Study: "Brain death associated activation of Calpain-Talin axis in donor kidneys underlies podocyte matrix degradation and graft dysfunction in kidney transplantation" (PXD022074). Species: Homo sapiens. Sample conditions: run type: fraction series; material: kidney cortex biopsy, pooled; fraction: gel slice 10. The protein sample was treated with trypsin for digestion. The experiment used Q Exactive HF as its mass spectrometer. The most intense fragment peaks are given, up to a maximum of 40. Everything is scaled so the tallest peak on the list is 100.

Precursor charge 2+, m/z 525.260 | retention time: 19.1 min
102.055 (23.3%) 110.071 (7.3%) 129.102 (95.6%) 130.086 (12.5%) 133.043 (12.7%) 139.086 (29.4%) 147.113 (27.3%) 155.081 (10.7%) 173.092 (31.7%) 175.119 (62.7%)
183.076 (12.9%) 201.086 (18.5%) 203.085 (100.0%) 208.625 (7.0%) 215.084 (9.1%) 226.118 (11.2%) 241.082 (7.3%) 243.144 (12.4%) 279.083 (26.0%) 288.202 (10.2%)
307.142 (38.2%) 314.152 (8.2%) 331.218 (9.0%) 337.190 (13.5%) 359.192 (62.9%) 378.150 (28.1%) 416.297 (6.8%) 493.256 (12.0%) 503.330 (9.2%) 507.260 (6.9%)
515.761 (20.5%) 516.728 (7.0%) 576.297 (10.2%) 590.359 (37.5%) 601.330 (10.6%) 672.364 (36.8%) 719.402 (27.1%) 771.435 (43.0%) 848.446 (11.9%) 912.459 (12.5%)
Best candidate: M(+15.99)MVANKPDK, probability 60% / MM(+15.99)VANKPDK, probability 35%
Source protein: Sorting nexin-2 (SNX2, O60749)
Protein positions: 434-442
Peak assignments for the first candidate:
102.055 (23.3%)[none] 110.071 (7.3%)[none] 129.102 (95.6%)[y1-H2O] 130.086 (12.5%)[y1-NH3] 133.043 (12.7%)[none] 139.086 (29.4%)[none] 147.113 (27.3%)[y1] 155.081 (10.7%)[none] 173.092 (31.7%)[none] 175.119 (62.7%)[none]
183.076 (12.9%)[none] 201.086 (18.5%)[none] 203.085 (100.0%)[none] 208.625 (7.0%)[none] 215.084 (9.1%)[b2-CH4SO] 226.118 (11.2%)[none] 241.082 (7.3%)[none] 243.144 (12.4%)[none] 279.083 (26.0%)[b2] 288.202 (10.2%)[none]
307.142 (38.2%)[none] 314.152 (8.2%)[b3-CH4SO] 331.218 (9.0%)[none] 337.190 (13.5%)[none] 359.192 (62.9%)[y3] 378.150 (28.1%)[b3] 416.297 (6.8%)[none] 493.256 (12.0%)[prec-CH4SO(2+)] 503.330 (9.2%)[none] 507.260 (6.9%)[none]
515.761 (20.5%)[none] 516.728 (7.0%)[none] 576.297 (10.2%)[none] 590.359 (37.5%)[none] 601.330 (10.6%)[y5] 672.364 (36.8%)[y6] 719.402 (27.1%)[none] 771.435 (43.0%)[y7] 848.446 (11.9%)[none] 912.459 (12.5%)[none]
Likely co-fragmented peptide: EAEESSKIR (2+, m/z 524.77): 175.119 y1; 201.086 b2; 288.202 y2; 416.297 y3; 503.330 y4; 590.359 y5; 719.402 y6; 848.446 y7